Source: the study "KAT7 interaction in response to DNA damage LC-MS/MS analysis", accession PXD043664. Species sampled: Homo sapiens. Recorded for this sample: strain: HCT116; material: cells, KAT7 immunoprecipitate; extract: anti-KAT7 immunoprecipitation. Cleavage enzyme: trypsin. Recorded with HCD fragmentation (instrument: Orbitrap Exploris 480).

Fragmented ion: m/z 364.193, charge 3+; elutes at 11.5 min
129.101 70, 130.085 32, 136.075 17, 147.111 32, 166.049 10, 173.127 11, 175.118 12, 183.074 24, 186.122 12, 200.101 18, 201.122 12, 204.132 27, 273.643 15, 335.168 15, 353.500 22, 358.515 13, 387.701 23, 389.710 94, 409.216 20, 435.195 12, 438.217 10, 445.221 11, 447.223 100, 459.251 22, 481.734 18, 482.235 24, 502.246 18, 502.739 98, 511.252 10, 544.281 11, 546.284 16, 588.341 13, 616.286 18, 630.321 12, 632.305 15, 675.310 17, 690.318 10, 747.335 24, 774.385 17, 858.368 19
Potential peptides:
1. KSTVEHFSR (confidence 99%)
Modifications: none | Chemical formula: C47H75N15O15 | Monoisotopic mass: 1089.5567 Da | Intensity explained: 16% | Backbone bonds with an ion: 7 of 8 | From protein: Protein Jade-3 (JADE3, Q92613) | Protein's organism: Homo sapiens | Order taken from the database: F7-S8
Interpreted peaks:
  387.701 y6²⁺
  409.216 y3
  481.734 y8²⁺
  675.310 y5
  774.385 y6
  546.284 y4
  273.643 y4²⁺
  358.515 precursor-NH3³⁺
  175.118 y1
  438.217 y7²⁺